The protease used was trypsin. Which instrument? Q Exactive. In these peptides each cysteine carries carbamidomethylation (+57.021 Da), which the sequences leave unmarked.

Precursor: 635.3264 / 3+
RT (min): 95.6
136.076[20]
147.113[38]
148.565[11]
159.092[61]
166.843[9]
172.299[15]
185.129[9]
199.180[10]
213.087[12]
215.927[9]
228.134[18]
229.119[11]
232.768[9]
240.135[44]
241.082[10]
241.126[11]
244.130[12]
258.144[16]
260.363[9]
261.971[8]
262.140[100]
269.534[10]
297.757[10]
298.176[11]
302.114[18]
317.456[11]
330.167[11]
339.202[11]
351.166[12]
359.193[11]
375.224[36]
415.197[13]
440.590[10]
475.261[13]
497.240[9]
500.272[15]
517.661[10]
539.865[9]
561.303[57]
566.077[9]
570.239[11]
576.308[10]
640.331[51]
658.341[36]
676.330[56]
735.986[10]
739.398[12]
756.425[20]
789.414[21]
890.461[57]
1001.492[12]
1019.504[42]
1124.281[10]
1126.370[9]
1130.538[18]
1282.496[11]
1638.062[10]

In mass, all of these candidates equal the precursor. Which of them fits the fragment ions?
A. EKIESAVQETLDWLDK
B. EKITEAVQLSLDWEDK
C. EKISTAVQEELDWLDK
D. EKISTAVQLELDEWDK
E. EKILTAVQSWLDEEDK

Option: A; peptide: EKIESAVQETLDWLDK.

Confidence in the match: almost certain
Ions assigned:
| m/z | ion |
|---|---|
| 147.11 | y1 |
| 262.14 | y2 |
| 375.22 | y3 |
| 561.30 | y4 |
| 676.33 | y5 |
| 789.41 | y6 |
| 890.46 | y7 |
| 1019.50 | y8 |
| 258.14 | b2 |
| 500.27 | b4 |
| 658.34 | b6 |
| 244.13 | y2-H2O |
| 1001.49 | y8-H2O |
| 1130.54 | y9-NH3 |
| 240.14 | b2-H2O |
| 640.33 | b6-H2O |
| 739.40 | b7-H2O |
| 228.13 | internal-VQ |
| 229.12 | internal-LD |
| 302.11 | internal-DW |
| 330.17 | internal-IES |
| 415.20 | internal-LDW |
| 159.09 | immonium W |